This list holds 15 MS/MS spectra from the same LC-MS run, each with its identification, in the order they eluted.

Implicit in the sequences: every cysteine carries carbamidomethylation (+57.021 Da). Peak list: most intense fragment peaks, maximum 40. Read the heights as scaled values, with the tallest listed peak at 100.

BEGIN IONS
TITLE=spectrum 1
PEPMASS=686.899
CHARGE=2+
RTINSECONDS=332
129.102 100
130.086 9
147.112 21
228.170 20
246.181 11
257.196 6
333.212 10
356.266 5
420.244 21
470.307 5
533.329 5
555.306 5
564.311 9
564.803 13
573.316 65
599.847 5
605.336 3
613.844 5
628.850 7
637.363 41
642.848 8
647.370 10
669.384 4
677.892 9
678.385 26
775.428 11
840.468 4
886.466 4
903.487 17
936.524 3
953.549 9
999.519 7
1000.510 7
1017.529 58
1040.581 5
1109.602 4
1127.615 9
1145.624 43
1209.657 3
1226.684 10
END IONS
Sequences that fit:
- VKKNQQNISSVK [confident]
Peak assignments:
147.112 y1
246.181 y2
333.212 y3
420.244 y4
533.329 y5
647.370 y6
775.428 y7
903.487 y8
1017.529 y9
1145.624 y10
573.316 y10 2+
637.363 y11 2+
228.170 b2
356.266 b3
470.307 b4
840.468 b7
953.549 b8
1040.581 b9
1127.615 b10
564.311 b10 2+
1226.684 b11
613.844 b11 2+
129.102 y1-H2O
130.086 y1-NH3
886.466 y8-NH3
999.519 y9-H2O
1000.510 y9-NH3
564.803 y10-NH3 2+
628.850 y11-NH3 2+
936.524 b8-NH3
1109.602 b10-H2O
555.306 b10-H2O 2+
1209.657 b11-NH3
605.336 b11-NH3 2+
677.892 precursor-H2O 2+
678.385 precursor-NH3 2+
257.196 int KK

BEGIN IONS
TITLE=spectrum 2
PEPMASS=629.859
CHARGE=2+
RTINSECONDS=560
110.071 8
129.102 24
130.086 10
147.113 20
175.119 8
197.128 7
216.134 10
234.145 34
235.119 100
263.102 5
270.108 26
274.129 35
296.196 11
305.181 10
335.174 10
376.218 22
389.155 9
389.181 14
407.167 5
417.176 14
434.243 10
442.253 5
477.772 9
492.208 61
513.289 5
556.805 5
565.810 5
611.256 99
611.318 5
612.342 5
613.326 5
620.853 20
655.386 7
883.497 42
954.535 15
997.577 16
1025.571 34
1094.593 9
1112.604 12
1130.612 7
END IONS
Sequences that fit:
- KRLQELDAASK [confident]
Peak assignments:
147.113 y1
234.145 y2
305.181 y3
376.218 y4
1130.612 y10
565.810 y10 2+
655.386 b5
883.497 b7
442.253 b7 2+
954.535 b8
477.772 b8 2+
1025.571 b9
513.289 b9 2+
1112.604 b10
556.805 b10 2+
129.102 y1-H2O
130.086 y1-NH3
216.134 y2-H2O
1094.593 b10-H2O
997.577 a9
620.853 precursor-H2O 2+

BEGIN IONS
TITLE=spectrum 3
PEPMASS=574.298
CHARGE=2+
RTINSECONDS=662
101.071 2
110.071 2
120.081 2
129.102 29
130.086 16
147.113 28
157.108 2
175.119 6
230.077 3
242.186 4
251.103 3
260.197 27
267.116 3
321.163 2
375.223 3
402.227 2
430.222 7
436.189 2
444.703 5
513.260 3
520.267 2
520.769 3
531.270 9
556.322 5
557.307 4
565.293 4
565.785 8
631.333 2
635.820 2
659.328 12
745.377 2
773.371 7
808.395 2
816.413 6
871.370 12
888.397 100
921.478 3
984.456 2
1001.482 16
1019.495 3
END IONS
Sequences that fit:
- RCLTQNDLK [confident]
Peak assignments:
147.113 y1
260.197 y2
375.223 y3
430.222 b3
531.270 b4
659.328 b5
773.371 b6
888.397 b7
444.703 b7 2+
1001.482 b8
129.102 y1-H2O
130.086 y1-NH3
242.186 y2-H2O
513.260 b4-H2O
321.163 b5-H2O 2+
871.370 b7-NH3
436.189 b7-NH3 2+
984.456 b8-NH3
402.227 a3
631.333 a5
745.377 a6
565.293 precursor-H2O 2+
565.785 precursor-NH3 2+
230.077 int ND
101.071 imm(Q)

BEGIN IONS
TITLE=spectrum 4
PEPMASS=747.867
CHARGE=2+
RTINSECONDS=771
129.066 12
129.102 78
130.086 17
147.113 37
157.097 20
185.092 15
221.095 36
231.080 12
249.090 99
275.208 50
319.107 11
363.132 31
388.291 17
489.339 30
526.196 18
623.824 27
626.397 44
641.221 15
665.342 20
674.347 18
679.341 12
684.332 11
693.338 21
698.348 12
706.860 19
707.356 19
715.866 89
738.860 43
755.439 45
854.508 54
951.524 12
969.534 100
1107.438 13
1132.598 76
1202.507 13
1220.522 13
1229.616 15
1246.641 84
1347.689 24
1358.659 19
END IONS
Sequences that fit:
- M[Oxidation]TNYDVEHTIKK [confident]
Peak assignments:
147.113 y1
275.208 y2
388.291 y3
489.339 y4
626.397 y5
755.439 y6
854.508 y7
969.534 y8
1132.598 y9
1246.641 y10
623.824 y10 2+
1347.689 y11
674.347 y11 2+
249.090 b2
363.132 b3
526.196 b4
641.221 b5
1107.438 b9
1220.522 b10
129.102 y1-H2O
130.086 y1-NH3
951.524 y8-H2O
1229.616 y10-NH3
665.342 y11-H2O 2+
185.092 b2-CH4SO
231.080 b2-H2O
1202.507 b10-H2O
221.095 a2
715.866 precursor-CH4SO 2+
738.860 precursor-H2O 2+

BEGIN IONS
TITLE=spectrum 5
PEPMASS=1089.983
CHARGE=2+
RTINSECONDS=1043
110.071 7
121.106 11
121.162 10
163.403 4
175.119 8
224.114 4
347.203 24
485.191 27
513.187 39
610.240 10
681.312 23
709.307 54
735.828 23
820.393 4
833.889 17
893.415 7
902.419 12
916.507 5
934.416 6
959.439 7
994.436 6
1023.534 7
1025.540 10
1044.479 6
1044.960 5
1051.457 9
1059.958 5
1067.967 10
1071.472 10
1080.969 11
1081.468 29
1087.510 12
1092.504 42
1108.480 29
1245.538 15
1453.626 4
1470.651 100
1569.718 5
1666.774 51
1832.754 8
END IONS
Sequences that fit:
- TCNHPVPQHGGPFCAGDATR [confident]
Peak assignments:
175.119 y1
347.203 y3
994.436 y9
1051.457 y10
1108.480 y11
1245.538 y12
1470.651 y14
735.828 y14 2+
1569.718 y15
1666.774 y16
833.889 y16 2+
902.419 y17 2+
959.439 y18 2+
513.187 b4
610.240 b5
709.307 b6
934.416 b8
1071.472 b9
1832.754 b17
1453.626 y14-NH3
893.415 y17-H2O 2+
485.191 a4
681.312 a6
1080.969 precursor-H2O 2+
1081.468 precursor-NH3 2+
110.071 imm(H)

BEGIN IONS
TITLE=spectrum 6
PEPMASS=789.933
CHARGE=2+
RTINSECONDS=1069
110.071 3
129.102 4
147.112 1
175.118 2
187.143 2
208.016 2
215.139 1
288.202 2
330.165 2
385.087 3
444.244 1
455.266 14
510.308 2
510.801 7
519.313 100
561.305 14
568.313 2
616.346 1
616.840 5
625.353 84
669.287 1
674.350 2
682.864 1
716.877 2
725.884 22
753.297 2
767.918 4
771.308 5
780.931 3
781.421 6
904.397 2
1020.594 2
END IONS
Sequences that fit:
- TLDPDPAIRRPAEK [fairly confident]
Peak assignments:
147.112 y1
444.244 y4
519.313 y9 2+
625.353 y11 2+
682.864 y12 2+
215.139 b2
330.165 b3
568.313 b10 2+
616.840 b11 2+
716.877 b13 2+
129.102 y1-H2O
1020.594 y9-NH3
510.308 y9-H2O 2+
510.801 y9-NH3 2+
616.346 y11-H2O 2+
674.350 y12-NH3 2+
187.143 a2
780.931 precursor-H2O 2+
781.421 precursor-NH3 2+

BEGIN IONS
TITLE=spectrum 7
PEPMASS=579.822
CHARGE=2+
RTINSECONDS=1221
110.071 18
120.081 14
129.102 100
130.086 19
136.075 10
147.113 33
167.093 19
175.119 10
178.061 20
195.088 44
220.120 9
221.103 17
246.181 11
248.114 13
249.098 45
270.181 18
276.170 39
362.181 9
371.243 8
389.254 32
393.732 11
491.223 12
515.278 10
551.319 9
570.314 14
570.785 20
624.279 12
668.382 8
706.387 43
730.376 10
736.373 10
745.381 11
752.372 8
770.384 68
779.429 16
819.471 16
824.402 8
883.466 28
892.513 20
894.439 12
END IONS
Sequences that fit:
- QHLEVYAAVK as its M+1 isotope [fairly confident]
Peak assignments:
147.113 y1
246.181 y2
551.319 y5
779.429 y7
892.513 y8
770.384 b6
129.102 y1-H2O
130.086 y1-NH3
248.114 b2-H2O
249.098 b2-NH3
362.181 b3-NH3
491.223 b4-NH3
752.372 b6-H2O
894.439 b8-H2O
570.314 precursor-H2O 2+
110.071 imm(H)
136.075 imm(Y)

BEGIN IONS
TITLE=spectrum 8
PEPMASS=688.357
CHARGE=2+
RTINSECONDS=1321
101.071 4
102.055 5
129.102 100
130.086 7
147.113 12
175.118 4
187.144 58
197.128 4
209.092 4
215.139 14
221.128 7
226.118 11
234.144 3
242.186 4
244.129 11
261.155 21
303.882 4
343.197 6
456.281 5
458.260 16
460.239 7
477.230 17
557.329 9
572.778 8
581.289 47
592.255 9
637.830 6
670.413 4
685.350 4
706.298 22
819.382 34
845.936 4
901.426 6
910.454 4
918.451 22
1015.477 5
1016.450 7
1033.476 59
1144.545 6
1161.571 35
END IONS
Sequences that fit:
- TLKDVLNDSENK [confident]
Peak assignments:
147.113 y1
261.155 y2
477.230 y4
592.255 y5
706.298 y6
819.382 y7
918.451 y8
1033.476 y9
1161.571 y10
581.289 y10 2+
637.830 y11 2+
215.139 b2
458.260 b4
557.329 b5
670.413 b6
129.102 y1-H2O
130.086 y1-NH3
244.129 y2-NH3
901.426 y8-NH3
1016.450 y9-NH3
1144.545 y10-NH3
572.778 y10-NH3 2+
197.128 b2-H2O
187.144 a2
242.186 int LK
343.197 int KDV
456.281 int LKDV
102.055 imm(E)

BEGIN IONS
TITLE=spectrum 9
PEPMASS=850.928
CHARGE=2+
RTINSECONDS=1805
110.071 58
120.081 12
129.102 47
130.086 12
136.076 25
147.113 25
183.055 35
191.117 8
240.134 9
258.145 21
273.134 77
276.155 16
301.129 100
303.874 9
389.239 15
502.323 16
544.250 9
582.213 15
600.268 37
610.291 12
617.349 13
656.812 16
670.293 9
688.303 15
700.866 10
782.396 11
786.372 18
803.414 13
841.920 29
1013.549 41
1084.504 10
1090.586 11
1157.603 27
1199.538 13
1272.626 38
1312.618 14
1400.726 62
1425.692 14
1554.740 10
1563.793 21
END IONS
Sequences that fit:
- HYKDGSPIADDLLEK [confident]
Peak assignments:
147.113 y1
276.155 y2
389.239 y3
502.323 y4
617.349 y5
803.414 y7
1013.549 y9
1157.603 y11
1272.626 y12
1400.726 y13
700.866 y13 2+
1563.793 y14
782.396 y14 2+
301.129 b2
544.250 b4
688.303 b6
1084.504 b10
1199.538 b11
600.268 b11 2+
1312.618 b12
656.812 b12 2+
1425.692 b13
1554.740 b14
129.102 y1-H2O
130.086 y1-NH3
258.145 y2-H2O
670.293 b6-H2O
273.134 a2
841.920 precursor-H2O 2+
110.071 imm(H)
136.076 imm(Y)

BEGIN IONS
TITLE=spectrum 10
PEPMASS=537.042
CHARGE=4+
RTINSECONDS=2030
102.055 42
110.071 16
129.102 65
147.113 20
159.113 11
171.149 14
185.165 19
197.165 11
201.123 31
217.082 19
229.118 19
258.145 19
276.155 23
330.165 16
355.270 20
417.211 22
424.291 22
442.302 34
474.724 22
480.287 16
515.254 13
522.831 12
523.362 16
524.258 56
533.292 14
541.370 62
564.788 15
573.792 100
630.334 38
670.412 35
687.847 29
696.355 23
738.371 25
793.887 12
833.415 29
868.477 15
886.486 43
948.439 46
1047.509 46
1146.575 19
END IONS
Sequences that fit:
- KLISVETDIVVDHYKEEK [confident]
Peak assignments:
147.113 y1
276.155 y2
533.292 y4
696.355 y5
833.415 y6
417.211 y6 2+
948.439 y7
474.724 y7 2+
1047.509 y8
524.258 y8 2+
1146.575 y9
573.792 y9 2+
630.334 y10 2+
687.847 y11 2+
738.371 y12 2+
355.270 b3
442.302 b4
541.370 b5
670.412 b6
886.486 b8
129.102 y1-H2O
258.145 y2-H2O
515.254 y8-H2O 2+
564.788 y9-H2O 2+
793.887 y13-H2O 2+
424.291 b4-H2O
523.362 b5-H2O
868.477 b8-H2O
201.123 int IS
217.082 int TD
229.118 int VE
330.165 int VET
102.055 imm(E)
110.071 imm(H)

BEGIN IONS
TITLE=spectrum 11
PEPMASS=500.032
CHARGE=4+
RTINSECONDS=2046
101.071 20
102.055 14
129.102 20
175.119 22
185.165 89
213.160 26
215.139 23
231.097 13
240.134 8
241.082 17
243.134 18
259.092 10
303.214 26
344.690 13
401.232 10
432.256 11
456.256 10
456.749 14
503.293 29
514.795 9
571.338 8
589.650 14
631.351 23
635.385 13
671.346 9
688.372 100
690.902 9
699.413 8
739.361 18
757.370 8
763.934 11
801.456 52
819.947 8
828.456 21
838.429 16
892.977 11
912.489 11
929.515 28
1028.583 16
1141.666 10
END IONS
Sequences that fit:
- VLEEEQKLVQLGQAEKR [confident]
Peak assignments:
175.119 y1
303.214 y2
432.256 y3
503.293 y4
631.351 y5
688.372 y6
344.690 y6 2+
801.456 y7
401.232 y7 2+
929.515 y8
1028.583 y9
514.795 y9 2+
1141.666 y10
571.338 y10 2+
635.385 y11 2+
699.413 y12 2+
763.934 y13 2+
828.456 y14 2+
892.977 y15 2+
213.160 b2
671.346 y6-NH3
912.489 y8-NH3
456.256 y8-H2O 2+
456.749 y8-NH3 2+
690.902 y12-NH3 2+
819.947 y14-NH3 2+
838.429 b7-H2O
185.165 a2
215.139 int LE-CO
231.097 int EE-CO
241.082 int EE-H2O
243.134 int LE
259.092 int EE
101.071 imm(Q)
102.055 imm(E)

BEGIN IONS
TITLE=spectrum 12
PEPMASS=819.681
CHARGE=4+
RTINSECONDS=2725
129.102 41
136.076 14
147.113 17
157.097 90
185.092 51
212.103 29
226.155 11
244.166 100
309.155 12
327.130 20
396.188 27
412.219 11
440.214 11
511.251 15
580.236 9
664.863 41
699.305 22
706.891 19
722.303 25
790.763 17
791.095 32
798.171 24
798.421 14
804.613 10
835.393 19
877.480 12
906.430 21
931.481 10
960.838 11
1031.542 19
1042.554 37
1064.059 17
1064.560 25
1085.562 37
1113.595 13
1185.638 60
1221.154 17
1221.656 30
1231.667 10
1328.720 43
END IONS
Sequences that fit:
- SPPNPDNIAPGYSGPLKEIPPEKFNTTAVPK [fairly confident]
Peak assignments:
147.113 y1
244.166 y2
877.480 y8
1231.667 y11
1328.720 y12
664.863 y12 2+
1185.638 y22 2+
790.763 y22 3+
1221.154 y23 2+
960.838 y27 3+
185.092 b2
396.188 b4
722.303 b7
835.393 b8
906.430 b9
129.102 y1-H2O
226.155 y2-H2O
157.097 a2
212.103 int PN
309.155 int PPN
327.130 int NPD
440.214 int PDNI
511.251 int PDNIA
136.076 imm(Y)
791.095 y22 3+ iso1
1221.656 y23 2+ iso1

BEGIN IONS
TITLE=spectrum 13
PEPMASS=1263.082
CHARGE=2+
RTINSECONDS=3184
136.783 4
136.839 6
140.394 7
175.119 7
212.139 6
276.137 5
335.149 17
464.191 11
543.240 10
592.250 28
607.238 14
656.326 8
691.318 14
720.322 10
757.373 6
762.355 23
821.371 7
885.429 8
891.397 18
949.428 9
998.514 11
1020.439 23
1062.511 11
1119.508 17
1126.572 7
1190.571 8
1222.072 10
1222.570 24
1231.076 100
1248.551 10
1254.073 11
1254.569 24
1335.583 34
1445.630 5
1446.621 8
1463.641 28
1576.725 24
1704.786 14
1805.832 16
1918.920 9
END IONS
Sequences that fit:
- KM[Oxidation]ESDLTQLQSEVEEAVQECR [confident]
Peak assignments:
175.119 y1
335.149 y2
464.191 y3
592.250 y4
691.318 y5
762.355 y6
891.397 y7
1020.439 y8
1119.508 y9
1248.551 y10
1335.583 y11
1463.641 y12
1576.725 y13
1704.786 y14
1805.832 y15
1918.920 y16
276.137 b2
607.238 b5
720.322 b6
821.371 b7
949.428 b8
1062.511 b9
1190.571 b10
1445.630 y12-H2O
1446.621 y12-NH3
212.139 b2-CH4SO
543.240 b5-CH4SO
656.326 b6-CH4SO
757.373 b7-CH4SO
885.429 b8-CH4SO
998.514 b9-CH4SO
1126.572 b10-CH4SO
1231.076 precursor-CH4SO 2+
1254.073 precursor-H2O 2+
1254.569 precursor-NH3 2+

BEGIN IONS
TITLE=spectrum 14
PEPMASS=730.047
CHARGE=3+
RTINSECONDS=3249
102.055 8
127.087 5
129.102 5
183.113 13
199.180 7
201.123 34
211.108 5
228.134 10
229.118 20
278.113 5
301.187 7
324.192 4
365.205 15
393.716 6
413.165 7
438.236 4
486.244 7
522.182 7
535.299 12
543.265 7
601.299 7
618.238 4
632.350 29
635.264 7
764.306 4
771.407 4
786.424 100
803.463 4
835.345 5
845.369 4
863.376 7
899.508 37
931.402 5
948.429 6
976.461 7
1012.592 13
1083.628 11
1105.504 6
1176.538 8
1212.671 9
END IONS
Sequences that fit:
- EVINYEDIEALIGPPPHGPK [confident]
Peak assignments:
301.187 y3
535.299 y5
632.350 y6
365.205 y7 2+
786.424 y8
393.716 y8 2+
899.508 y9
1012.592 y10
1083.628 y11
1212.671 y12
229.118 b2
863.376 b7
976.461 b8
1105.504 b9
1176.538 b10
129.102 y1-H2O
211.108 b2-H2O
324.192 b3-H2O
438.236 b4-H2O
601.299 b5-H2O
845.369 b7-H2O
102.055 a1
201.123 a2
228.134 int IN
278.113 int NY
486.244 int PPPHG
522.182 int NYED

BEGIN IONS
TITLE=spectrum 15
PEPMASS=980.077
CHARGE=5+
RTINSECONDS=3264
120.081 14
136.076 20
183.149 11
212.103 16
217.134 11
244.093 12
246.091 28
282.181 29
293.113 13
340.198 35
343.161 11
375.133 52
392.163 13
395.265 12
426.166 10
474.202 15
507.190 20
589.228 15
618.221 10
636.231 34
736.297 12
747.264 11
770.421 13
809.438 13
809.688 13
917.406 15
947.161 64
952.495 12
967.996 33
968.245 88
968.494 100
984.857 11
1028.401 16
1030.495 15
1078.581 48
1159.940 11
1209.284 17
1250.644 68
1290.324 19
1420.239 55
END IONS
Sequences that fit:
- MNEVDFYEPFM[Oxidation]DEPIAIPNKPYTEEELVEFVKEHQRPTLR [fairly confident]
Peak assignments:
770.421 y12 2+
1250.644 y20 2+
1420.239 y23 2+
947.161 y23 3+
984.857 y24 3+
1078.581 y27 3+
1159.940 y29 3+
1290.324 y32 3+
246.091 b2
375.133 b3
474.202 b4
589.228 b5
736.297 b6
1028.401 b8
212.103 int PN
244.093 int NE
282.181 int PIA
293.113 int YE
340.198 int PNK
343.161 int NEV
392.163 int PFM[Oxidation]
395.265 int PIAI
426.166 int DFY
507.190 int PFM[Oxidation]D
636.231 int PFM[Oxidation]DE
120.081 imm(F)
136.076 imm(Y)

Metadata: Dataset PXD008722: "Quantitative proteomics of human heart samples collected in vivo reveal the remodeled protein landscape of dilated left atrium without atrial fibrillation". The sample analysed here came from Homo sapiens. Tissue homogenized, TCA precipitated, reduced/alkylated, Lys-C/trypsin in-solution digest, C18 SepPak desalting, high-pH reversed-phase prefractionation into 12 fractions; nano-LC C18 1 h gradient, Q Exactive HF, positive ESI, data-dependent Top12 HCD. Recorded for this sample: material: right atrium biopsy; clinical group: mitral valve regurgitation; fraction: 8. The protein sample was treated with trypsin for digestion. Fragmentation mode: HCD.